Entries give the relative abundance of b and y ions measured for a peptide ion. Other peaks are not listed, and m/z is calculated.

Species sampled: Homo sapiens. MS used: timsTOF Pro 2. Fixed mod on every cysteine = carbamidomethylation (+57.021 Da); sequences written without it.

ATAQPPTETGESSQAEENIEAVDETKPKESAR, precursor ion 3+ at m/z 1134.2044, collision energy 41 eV
[
372.1878 [452] <b(4)>
796.3835 [999] <b(8)>
1045.5636 [509] <y(9)>
1466.6864 [641] <y(27)(2+)>
1515.2128 [584] <y(28)(2+)>
]

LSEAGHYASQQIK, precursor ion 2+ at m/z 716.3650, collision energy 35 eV
[
330.1660 [586] <b(3)>
388.2554 [827] <y(3)>
401.2031 [390] <b(4)>
458.2245 [930] <b(5)>
516.3140 [241] <y(4)>
595.2834 [517] <b(6)>
603.3461 [838] <y(5)>
674.3832 [678] <y(6)>
758.3468 [551] <b(7)>
829.3839 [861] <b(8)>
837.4465 [310] <y(7)>
974.5054 [735] <y(8)>
1031.5269 [310] <y(9)>
1044.4745 [999] <b(10)>
1102.5640 [356] <y(10)>
1172.5331 [448] <b(11)>
1285.6172 [655] <b(12)>
1318.6385 [368] <y(12)>
]

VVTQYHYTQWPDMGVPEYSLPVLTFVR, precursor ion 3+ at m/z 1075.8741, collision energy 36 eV
[
635.3875 [316] <y(5)>
710.8954 [999] <y(12)(2+)>
759.8542 [450] <b(12)(2+)>
825.3745 [566] <b(13)(2+)>
831.5087 [355] <y(7)>
853.8852 [283] <b(14)(2+)>
854.4606 [311] <y(15)(2+)>
903.4194 [577] <b(15)(2+)>
944.5928 [333] <y(8)>
951.9458 [266] <b(16)(2+)>
960.5004 [372] <y(17)(2+)>
992.4836 [172] <b(8)>
1016.4671 [333] <b(17)(2+)>
1031.6248 [150] <y(9)>
1053.5400 [61] <y(18)(2+)>
1120.5422 [222] <b(9)>
1141.5148 [272] <b(19)(2+)>
1306.6215 [328] <b(10)>
1420.7834 [494] <y(12)>
]

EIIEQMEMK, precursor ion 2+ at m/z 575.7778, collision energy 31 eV
[
243.1339 [153] <b(2)>
278.1533 [195] <y(2)>
407.1959 [139] <y(3)>
485.2606 [106] <b(4)>
538.2364 [415] <y(4)>
613.3192 [121] <b(5)>
666.2949 [319] <y(5)>
744.3597 [74] <b(6)>
795.3375 [470] <y(6)>
873.4022 [106] <b(7)>
908.4216 [999] <y(7)>
1021.5057 [64] <y(8)>
]

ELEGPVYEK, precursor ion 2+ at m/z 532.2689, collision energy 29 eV
[
276.1554 [253] <y(2)>
372.1765 [200] <b(3)>
429.1980 [115] <b(4)>
439.2187 [325] <y(3)>
538.2872 [164] <y(4)>
635.3399 [151] <y(5)>
692.3614 [940] <y(6)>
788.3825 [135] <b(7)>
821.4039 [999] <y(7)>
917.4251 [148] <b(8)>
934.4880 [141] <y(8)>
]